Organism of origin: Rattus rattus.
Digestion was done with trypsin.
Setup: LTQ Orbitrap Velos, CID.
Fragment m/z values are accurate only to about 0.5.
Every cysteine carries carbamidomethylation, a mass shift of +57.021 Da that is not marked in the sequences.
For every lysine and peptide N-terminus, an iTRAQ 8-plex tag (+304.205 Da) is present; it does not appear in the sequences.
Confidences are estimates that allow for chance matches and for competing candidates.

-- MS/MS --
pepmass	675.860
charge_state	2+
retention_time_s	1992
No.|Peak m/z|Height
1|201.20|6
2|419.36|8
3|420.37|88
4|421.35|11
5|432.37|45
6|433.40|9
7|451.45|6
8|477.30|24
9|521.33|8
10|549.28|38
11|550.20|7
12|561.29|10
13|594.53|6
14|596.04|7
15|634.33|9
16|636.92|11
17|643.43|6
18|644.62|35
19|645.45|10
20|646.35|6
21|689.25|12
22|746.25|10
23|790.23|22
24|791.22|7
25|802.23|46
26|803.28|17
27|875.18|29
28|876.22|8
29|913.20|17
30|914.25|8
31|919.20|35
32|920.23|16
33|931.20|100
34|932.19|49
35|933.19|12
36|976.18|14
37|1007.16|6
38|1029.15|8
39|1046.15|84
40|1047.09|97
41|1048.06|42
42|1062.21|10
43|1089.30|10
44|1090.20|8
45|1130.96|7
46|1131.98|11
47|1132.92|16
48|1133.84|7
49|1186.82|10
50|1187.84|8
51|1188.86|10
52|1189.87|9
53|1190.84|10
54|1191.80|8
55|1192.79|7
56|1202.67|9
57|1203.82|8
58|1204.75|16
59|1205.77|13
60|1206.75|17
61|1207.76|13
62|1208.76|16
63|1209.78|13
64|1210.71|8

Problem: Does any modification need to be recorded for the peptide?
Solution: No modification to report.

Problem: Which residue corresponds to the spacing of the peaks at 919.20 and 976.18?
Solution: A gap of 56.98 fits glycine (G), residue mass 57.02.

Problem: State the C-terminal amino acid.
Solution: Arginine, written R.

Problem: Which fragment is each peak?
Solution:
- 432.37: y4
- 561.29: y5
- 689.25: y6
- 802.23: y7
- 931.20: y8
- 549.28: b2
- 790.23: b4
- 919.20: b5
- 976.18: b6
- 1089.30: b7
- 913.20: y8-H2O
- 634.33: a3
- 433.40: y4 isotope
- 550.20: b2 isotope
- 791.22: b4 isotope
- 803.28: y7 isotope
- 914.25: y8-H2O isotope
- 920.23: b5 isotope
- 932.19: y8 isotope
- 1090.20: b7 isotope

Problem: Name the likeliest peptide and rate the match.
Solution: DELQEGLSR
Conf.: 0.99
Lower-ranked matches: none found

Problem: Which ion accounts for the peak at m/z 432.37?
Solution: m/z 432.37 is labelled y4, which refers to the last 4 residues (GLSR), charge 1+.

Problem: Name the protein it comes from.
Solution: Rab GTPase-binding effector protein 2 (Rabep2, Q62835, Rattus norvegicus), residues 299 to 307.